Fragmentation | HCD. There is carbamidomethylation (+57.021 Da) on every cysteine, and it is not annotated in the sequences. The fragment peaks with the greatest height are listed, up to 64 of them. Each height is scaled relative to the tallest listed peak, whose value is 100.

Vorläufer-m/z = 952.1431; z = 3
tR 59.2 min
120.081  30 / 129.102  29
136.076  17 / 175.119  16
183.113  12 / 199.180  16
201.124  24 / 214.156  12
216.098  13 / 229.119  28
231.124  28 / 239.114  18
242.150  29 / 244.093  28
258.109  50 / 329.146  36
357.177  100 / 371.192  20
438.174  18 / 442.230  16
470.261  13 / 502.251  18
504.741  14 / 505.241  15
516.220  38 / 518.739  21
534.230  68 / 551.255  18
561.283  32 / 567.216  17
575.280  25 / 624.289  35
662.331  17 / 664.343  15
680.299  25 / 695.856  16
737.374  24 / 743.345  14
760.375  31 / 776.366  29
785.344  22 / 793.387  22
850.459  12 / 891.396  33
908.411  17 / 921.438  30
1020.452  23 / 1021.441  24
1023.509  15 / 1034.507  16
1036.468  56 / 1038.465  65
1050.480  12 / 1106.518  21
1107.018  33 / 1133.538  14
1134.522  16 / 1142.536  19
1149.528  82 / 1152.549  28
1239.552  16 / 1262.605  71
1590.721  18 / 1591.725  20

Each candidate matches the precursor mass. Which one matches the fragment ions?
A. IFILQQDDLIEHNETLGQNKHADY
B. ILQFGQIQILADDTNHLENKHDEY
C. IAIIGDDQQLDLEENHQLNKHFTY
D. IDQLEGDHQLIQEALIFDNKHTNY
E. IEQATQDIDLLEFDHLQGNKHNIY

Option D. Match counts for b and y ions: 0 for A, 0 for B, 1 for C, 14 for D and 2 for E.

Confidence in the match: very strong
Fragment annotation:
- immonium F, 120.081
- immonium Y, 136.076
- a2, 201.124
- int QL-CO, 214.156
- int TN, 216.098
- b2, 229.119
- int HT, 239.114
- int QL, 242.150
- int DQ, 244.093
- int QE, 258.109
- int QEA, 329.146
- b3, 357.177
- int QLE, 371.192
- int GDHQ, 438.174
- int IQEA, 442.230
- b4, 470.261
- int FDNK, 505.241
- y4-H2O, 516.220
- b9 2+, 518.739
- y4, 534.230
- b10 2+, 575.280
- y5, 662.331
- b12 2+, 695.856
- b13 2+, 760.375
- y6, 776.366
- y7, 891.396
- b8, 908.411
- y8-H2O, 1020.452
- y8-NH3, 1021.441
- b9, 1036.468
- y8, 1038.465
- y9-H2O, 1133.538
- y9-NH3, 1134.522